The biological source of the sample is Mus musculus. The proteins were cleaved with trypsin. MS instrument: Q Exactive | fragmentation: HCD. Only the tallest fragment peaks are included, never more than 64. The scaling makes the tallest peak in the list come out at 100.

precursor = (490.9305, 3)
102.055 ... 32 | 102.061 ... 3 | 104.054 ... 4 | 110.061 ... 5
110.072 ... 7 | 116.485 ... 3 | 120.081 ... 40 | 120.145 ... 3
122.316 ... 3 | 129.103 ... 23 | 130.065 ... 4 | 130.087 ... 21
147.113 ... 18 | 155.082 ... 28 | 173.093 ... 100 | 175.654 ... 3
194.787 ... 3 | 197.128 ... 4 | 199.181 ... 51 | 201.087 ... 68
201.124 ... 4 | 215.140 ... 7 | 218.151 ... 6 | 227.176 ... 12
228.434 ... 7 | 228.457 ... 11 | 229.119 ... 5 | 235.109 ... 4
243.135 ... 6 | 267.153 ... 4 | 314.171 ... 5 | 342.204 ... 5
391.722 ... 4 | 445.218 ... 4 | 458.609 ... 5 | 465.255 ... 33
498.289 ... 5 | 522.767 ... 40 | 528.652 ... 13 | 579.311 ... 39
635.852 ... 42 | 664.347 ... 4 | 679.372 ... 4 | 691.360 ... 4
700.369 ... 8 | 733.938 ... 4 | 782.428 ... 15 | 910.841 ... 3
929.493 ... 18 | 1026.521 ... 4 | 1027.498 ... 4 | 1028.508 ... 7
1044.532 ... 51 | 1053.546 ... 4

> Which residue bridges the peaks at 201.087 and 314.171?
A difference of 113.084 is observed; it matches leucine or isoleucine (L/I), residue mass 113.084.

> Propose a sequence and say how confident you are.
{"AELIDFFRFNAK": "99%"}

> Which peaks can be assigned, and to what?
{"a2": 173.093, "b2": 201.087, "LI-CO internal": 199.181, "y8": 1044.532, "y10 2+": 635.852, "y8 2+": 522.767, "imm F": 120.081, "y9 2+": 579.311, "y7 2+": 465.255, "imm E": 102.055, "y1-H2O": 129.103, "y1-NH3": 130.087, "y1": 147.113, "y7": 929.493, "y6": 782.428, "LI internal": 227.176, "y11 2+": 700.369, "EL-CO internal": 215.140, "EL internal": 243.135, "y2": 218.151, "b3": 314.171, "ID internal": 229.119, "LID internal": 342.204, "y8-NH3": 1027.498, "y8-H2O": 1026.521, "y11-H2O 2+": 691.360, "y6 2+": 391.722, "y2-NH3": 201.124}